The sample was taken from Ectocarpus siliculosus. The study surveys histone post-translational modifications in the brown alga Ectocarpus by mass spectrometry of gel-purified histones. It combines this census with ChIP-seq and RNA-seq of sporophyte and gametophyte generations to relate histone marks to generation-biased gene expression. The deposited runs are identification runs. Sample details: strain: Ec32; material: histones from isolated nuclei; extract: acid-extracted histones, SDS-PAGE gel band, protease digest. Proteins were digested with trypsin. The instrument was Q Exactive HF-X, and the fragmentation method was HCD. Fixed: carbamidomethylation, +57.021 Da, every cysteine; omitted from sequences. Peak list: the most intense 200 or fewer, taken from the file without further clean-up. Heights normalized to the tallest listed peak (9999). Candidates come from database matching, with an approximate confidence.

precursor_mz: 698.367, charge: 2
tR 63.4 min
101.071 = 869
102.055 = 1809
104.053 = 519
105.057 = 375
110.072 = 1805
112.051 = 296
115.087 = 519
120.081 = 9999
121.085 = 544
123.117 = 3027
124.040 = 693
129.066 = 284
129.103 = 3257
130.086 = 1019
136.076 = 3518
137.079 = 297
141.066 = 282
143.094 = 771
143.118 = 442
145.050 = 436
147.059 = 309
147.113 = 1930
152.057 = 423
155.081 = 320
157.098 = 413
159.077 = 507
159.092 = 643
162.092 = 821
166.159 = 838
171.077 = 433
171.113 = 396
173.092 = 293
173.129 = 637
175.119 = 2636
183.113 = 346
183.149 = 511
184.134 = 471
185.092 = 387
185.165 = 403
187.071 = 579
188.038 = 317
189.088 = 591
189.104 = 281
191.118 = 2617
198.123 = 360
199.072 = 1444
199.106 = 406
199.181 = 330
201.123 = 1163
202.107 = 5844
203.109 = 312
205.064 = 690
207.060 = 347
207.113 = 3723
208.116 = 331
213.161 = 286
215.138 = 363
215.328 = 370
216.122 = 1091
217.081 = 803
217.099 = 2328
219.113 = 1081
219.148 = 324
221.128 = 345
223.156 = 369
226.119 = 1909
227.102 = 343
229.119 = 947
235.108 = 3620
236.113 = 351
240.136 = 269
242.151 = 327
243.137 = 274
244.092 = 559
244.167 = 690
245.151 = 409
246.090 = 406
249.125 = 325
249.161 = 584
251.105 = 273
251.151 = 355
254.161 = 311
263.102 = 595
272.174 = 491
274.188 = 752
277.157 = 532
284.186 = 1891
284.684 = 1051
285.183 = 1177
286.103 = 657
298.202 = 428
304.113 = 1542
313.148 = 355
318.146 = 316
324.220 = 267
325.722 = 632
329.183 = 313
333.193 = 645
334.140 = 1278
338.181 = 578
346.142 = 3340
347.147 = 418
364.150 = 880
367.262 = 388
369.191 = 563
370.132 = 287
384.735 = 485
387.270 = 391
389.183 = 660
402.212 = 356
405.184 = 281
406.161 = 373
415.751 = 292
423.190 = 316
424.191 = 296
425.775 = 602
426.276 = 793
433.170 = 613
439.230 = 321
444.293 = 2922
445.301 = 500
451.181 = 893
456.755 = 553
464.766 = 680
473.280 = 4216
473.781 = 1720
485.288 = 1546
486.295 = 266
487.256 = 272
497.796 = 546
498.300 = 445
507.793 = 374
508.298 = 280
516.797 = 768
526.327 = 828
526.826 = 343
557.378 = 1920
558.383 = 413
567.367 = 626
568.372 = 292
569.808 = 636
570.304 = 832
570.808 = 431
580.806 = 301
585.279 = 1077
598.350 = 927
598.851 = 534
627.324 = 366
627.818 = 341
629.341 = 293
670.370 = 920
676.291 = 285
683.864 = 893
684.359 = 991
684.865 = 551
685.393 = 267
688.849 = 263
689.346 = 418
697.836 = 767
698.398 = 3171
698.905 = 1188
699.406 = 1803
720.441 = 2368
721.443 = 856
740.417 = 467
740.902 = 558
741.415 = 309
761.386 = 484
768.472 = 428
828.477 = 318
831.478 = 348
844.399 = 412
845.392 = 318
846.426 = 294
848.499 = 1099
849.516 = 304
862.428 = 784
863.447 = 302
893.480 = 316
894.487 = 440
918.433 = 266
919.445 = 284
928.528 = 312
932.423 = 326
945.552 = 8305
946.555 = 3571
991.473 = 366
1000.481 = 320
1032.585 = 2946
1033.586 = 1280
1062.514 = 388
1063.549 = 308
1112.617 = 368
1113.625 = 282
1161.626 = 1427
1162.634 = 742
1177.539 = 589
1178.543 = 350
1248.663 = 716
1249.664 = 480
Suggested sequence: FSESPQYLGLVR (confidence 99%)
Modifications: none | Formula: C64H98N16O19 | Calculated monoisotopic mass: 1394.7194 Da | Explained intensity: 49% | Taxon: Ectocarpus siliculosus | Observed mass: 1394.719 Da
Ions assigned:
y1	175.12
y2	274.19
y3	387.27
y4	444.29
y5	557.38
y6	720.44
y7	848.50
y8	945.55
y8²⁺	473.28
y9	1032.59
y9²⁺	516.80
y10	1161.63
y11	1248.66
b2	235.11
b3	364.15
b4	451.18
b6	676.29
y7-NH3	831.48
y8-NH3	928.53
y8-NH3²⁺	464.77
y9-H2O²⁺	507.79
b2-H2O	217.10
b3-H2O	346.14
b4-H2O	433.17
a2	207.11
a4	423.19
int. LG-CO	143.12
int. SP-CO	157.10
int. LG	171.11
int. SP	185.09
int. LV-CO	185.17
int. SE-CO	189.09
int. PQ-CO	198.12
int. SE-H2O	199.07
int. LV	213.16
int. SE	217.08
int. PQ	226.12
int. YL-CO	249.16
int. YL	277.16
int. SES-H2O	286.10
int. SES	304.11
int. SPQ	313.15
int. PQY	389.18
immonium Q	101.07
immonium E	102.06
immonium F	120.08
immonium Y	136.08
immonium F M+1	121.09
immonium Y M+1	137.08
a2 M+1	208.12
b2 M+1	236.11
b3-H2O M+1	347.15
y8²⁺ M+1	473.78
y9-H2O²⁺ M+1	508.30
y5 M+1	558.38
y6 M+1	721.44
y8 M+1	946.56
y9 M+1	1033.59
y10 M+1	1162.63
y11 M+1	1249.66